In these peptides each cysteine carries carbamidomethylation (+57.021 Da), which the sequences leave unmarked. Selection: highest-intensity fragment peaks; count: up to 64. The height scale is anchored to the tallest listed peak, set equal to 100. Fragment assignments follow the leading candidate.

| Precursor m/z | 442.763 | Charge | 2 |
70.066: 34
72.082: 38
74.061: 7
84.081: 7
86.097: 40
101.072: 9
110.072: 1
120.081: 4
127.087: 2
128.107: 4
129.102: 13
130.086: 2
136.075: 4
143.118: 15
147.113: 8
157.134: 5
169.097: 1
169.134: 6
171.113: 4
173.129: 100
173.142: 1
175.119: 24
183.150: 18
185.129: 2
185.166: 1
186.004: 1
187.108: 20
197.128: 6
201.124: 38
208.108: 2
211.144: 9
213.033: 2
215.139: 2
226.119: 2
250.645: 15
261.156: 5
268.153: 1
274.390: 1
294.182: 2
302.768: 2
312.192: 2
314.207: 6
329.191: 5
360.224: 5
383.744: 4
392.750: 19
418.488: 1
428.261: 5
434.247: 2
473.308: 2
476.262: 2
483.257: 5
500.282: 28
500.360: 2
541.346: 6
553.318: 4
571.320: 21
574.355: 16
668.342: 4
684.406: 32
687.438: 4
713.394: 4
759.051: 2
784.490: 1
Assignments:
175.12: y(1)
500.28: y(4)
250.65: y(4)²⁺
571.32: y(5)
684.41: y(6)
201.12: b(2)
314.21: b(3)
483.26: y(4)-NH3
74.06: a(1)
173.13: a(2)
434.25: prec-NH3²⁺
157.13: IA-CO internal
169.10: AP internal
183.15: PL-CO internal
185.13: IA internal
211.14: PL internal
70.07: imm(P)
72.08: imm(V)
86.10: imm(L/I)
Call: TVIAPLDR
How sure: 90%
Mods: none
Molecular formula: C39H69N11O12
Backbone bonds with an ion: 4 of 7
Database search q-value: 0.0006
Protein's organism: Drosophila melanogaster
Residues whose order the peaks leave open: T1-V2, P5-D7

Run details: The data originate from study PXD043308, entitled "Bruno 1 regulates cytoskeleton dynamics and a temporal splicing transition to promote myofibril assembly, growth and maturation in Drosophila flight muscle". The sample was sourced from Drosophila melanogaster. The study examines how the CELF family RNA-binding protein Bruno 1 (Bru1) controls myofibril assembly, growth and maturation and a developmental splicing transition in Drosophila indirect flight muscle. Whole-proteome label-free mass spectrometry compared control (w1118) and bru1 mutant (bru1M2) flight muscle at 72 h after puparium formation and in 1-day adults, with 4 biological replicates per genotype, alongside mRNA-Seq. Recorded for this sample: material: flight muscle. Protein digestion was performed with trypsin. For these measurements the instrument was Q Exactive HF and fragmentation was done by HCD.